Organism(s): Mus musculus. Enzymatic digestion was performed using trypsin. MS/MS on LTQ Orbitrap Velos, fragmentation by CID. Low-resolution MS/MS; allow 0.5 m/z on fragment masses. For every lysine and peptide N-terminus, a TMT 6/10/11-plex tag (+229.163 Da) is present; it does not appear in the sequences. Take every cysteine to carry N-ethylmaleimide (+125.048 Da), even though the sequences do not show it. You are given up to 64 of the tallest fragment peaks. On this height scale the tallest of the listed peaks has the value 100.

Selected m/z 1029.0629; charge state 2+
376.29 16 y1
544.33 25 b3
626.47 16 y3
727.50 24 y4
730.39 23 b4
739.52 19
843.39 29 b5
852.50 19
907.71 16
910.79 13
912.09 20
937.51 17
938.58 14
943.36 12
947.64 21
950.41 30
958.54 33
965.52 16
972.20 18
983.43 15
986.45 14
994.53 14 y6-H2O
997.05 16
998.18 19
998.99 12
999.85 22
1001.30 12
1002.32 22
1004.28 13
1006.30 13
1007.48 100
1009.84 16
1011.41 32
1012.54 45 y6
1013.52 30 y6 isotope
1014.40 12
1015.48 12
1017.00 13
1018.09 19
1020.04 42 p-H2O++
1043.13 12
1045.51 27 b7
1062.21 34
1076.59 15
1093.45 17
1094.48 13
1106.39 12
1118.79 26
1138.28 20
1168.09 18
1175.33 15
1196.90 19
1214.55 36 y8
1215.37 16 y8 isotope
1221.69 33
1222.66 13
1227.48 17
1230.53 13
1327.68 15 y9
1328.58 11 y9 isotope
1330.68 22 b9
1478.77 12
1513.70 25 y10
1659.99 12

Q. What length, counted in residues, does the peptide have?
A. The peptide is 13 residues long.

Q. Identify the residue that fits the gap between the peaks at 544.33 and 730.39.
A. The gap comes to 186.06. The residue that fits is tryptophan (W), residue mass 186.08.

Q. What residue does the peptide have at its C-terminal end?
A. Lysine, symbol K.

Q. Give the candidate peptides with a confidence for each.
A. NSLWLSDWVTSYK, 0.99